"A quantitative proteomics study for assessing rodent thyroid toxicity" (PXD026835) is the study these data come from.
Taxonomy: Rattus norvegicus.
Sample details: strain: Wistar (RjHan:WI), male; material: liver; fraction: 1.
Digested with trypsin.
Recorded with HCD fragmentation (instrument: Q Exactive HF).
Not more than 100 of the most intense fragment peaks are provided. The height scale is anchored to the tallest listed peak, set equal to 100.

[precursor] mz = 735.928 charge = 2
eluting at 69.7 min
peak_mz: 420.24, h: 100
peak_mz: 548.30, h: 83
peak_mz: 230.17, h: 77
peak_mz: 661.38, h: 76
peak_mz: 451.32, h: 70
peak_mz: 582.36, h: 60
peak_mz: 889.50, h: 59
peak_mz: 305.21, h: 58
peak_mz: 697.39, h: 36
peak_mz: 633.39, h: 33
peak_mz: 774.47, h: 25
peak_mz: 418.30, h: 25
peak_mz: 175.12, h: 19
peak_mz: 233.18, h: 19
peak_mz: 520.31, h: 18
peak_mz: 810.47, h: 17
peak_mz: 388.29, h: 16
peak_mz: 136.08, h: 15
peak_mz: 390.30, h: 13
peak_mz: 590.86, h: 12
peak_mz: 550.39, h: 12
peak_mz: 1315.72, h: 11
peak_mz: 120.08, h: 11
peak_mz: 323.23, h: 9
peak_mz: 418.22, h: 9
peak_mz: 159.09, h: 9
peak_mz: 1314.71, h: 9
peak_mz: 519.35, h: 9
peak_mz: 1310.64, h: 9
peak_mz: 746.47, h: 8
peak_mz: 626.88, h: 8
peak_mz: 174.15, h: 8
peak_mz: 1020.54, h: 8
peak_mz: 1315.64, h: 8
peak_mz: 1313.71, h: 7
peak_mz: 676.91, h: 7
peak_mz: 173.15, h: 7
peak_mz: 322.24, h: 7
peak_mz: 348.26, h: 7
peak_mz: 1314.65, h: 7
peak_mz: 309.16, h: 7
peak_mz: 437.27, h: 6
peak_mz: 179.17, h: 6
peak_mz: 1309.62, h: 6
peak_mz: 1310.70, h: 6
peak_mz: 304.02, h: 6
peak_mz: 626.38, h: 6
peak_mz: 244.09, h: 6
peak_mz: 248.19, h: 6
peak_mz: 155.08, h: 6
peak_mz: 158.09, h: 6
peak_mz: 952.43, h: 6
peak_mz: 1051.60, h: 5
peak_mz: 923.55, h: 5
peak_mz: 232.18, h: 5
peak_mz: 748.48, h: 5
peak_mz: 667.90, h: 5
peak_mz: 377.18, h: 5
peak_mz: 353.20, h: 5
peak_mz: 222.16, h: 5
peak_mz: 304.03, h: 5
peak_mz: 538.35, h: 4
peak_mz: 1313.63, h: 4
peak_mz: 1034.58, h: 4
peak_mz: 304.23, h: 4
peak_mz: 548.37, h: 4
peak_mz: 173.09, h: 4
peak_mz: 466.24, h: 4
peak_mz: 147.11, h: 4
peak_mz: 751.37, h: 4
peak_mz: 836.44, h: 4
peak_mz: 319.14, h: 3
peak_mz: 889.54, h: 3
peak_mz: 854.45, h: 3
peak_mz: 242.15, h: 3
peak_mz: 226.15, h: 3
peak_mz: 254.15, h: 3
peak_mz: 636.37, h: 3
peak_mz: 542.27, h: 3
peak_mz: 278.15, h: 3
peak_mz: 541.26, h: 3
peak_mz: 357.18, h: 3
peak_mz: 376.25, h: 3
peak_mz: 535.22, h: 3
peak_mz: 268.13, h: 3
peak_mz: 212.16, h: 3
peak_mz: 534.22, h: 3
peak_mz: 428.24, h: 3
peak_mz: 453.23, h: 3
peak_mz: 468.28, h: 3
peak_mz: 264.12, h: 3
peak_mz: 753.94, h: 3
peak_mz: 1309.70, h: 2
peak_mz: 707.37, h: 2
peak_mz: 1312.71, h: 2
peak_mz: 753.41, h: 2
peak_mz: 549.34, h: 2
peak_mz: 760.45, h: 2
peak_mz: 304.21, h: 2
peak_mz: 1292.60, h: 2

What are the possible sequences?
(+304.21)-DQLIDMK(+304.21) (confidence 99%)

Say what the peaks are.
242.15 [internal QL]; 305.21 [intact tag]; 420.24 [b1]; 451.32 [y1]; 520.31 [a2]; 548.30 [b2]; 582.36 [y2]; 633.39 [a3]; 661.38 [b3]; 697.39 [y3]; 746.47 [a4]; 774.47 [b4]; 810.47 [y4]; 889.50 [b5]; 923.55 [y5]; 1020.54 [b6]

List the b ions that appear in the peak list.
b1, b2, b3, b4, b5 and b6.

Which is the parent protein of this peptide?
Fibrinogen alpha chain (Fga, P06399), residues 162 to 168.